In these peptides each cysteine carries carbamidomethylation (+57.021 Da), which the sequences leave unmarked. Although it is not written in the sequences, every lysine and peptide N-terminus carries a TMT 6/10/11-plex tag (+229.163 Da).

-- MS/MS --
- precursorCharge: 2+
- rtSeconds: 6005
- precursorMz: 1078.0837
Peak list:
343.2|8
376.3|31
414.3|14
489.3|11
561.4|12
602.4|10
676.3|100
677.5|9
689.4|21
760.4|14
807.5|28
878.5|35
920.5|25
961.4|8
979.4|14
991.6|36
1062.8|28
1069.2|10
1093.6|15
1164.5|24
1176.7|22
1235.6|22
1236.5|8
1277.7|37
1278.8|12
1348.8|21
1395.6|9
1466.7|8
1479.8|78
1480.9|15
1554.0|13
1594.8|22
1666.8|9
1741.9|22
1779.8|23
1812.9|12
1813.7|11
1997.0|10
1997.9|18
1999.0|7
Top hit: LAFDMATNAACASLLK (prob. 99%)
Formula: C89[13C]8H161N21[15N]2O27S2
Theoretical neutral mass: 2154.1583 Da
Precursor error: -2.5 ppm
Cleavages seen: 15 of 15
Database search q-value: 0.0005
Order not shown by the fragments: none
Assigned peaks: 676.3 [b4], 1479.8 [y12], 1277.7 [y10], 991.6 [y7], 878.5 [b6], 376.3 [y1], 807.5 [b5], 1062.8 [y8], 920.5 [y6], 1164.5 [b9], 1779.8 [b15], 1176.7 [y9], 1741.9 [y14], 1235.6 [b10], 1594.8 [y13], 1348.8 [y11], 689.4 [y4], 1093.6 [b8], 1480.9 [y12 isotope], 760.4 [y5], 979.4 [b7], 414.3 [b2], 1554.0 [b13], 1812.9 [y15], 561.4 [b3], 1278.8 [y10 isotope], 1813.7 [y15 isotope], 489.3 [y2], 1069.2 [precursor-H2O 2+], 602.4 [y3], 677.5 [b4 isotope], 1395.6 [b11], 1666.8 [b14], 1466.7 [b12], 343.2 [b1], 1236.5 [b10 isotope], 961.4 [b7-H2O]

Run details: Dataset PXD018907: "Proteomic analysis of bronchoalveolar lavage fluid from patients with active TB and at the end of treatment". The material is from Homo sapiens. Sample conditions: material: bronchoalveolar lavage fluid supernatant; mixed groups: active TB pretreatment and end of treatment in one TMT set; extract: albumin and IgG depleted, C18 StageTip fractionated peptides; fraction: fraction 9. The proteins underwent trypsin digestion. Data were collected with CID fragmentation on Orbitrap Fusion Lumos. MS2 resolution: low (0.5 m/z tolerance).